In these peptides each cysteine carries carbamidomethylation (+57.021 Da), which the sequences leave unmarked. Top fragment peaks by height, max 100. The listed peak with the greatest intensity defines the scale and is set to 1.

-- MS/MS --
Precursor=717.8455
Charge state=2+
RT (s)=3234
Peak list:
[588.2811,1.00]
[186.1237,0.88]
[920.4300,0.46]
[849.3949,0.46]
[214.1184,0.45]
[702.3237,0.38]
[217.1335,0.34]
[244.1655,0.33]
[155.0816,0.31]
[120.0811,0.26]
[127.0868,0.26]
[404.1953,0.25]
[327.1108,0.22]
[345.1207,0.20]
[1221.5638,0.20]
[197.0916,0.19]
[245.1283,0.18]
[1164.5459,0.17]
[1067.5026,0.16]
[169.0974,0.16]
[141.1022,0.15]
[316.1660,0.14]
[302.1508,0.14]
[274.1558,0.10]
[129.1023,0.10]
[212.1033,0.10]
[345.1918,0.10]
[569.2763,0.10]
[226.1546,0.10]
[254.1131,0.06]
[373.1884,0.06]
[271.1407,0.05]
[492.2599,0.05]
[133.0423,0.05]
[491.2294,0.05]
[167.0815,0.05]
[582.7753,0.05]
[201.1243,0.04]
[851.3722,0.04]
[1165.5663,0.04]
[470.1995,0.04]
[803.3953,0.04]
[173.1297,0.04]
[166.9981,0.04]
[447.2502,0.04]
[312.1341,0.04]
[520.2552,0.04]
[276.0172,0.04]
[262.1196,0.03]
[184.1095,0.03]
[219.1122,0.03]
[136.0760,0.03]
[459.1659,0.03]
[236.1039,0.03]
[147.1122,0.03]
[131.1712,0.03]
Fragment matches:
147.1122,y1 +K
244.1655,y2 +P
404.1953,y3 +C
491.2294,y4 +S
588.2811,y5 +P
702.3237,y6 +N
849.3949,y7 +F
920.4300,y8 +A
1067.5026,y9 +F
1164.5459,y10 +P
582.7753,y10++
1221.5638,y11 +G
214.1184,b2 +NV
271.1407,b3 +G
129.1023,y1-H2O
226.1546,y2-H2O
197.0916,b2-NH3
254.1131,b3-NH3
569.2763,b6-NH3
186.1237,a2
127.0868,int GP-CO
155.0816,int GP
184.1095,int NP-CO
212.1033,int NP
217.1335,int PF-CO
219.1122,int FA
245.1283,int PF
262.1196,int FN
302.1508,int GPF
316.1660,int PFA
327.1108,int PSC-H2O
345.1207,int PSC
373.1884,int GPFA
459.1659,int NPSC
120.0811,imm(F)
133.0423,imm(C(cam))
Best hit: NVGPFAFNPSCPK
Posterior probability: 99%
Other contenders: -
Theoretical neutral mass: 1433.6762 Da
Share of listed intensity explained: 87%
Cleavages seen: 11 of 12
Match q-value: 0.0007
Neutral mass: 1433.676 Da
Cleavage: one end was not made by the enzyme

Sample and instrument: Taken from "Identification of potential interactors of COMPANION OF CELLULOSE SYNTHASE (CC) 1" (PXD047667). The origin of the sample is Arabidopsis thaliana. 10-day liquid-grown seedlings; microsomal fraction, GFP-Trap agarose immunoprecipitation, on-bead trypsin digestion, C18 desalting; LC-MS/MS on Q Exactive HF. Sample conditions: material: seedlings; time: 10 days growth; medium: liquid half-strength Murashige and Skoog with 1% sucrose; extract: microsomal fraction, anti-GFP immunoprecipitation. Cleaved with trypsin. Instrument: Q Exactive HF (fragmentation by HCD).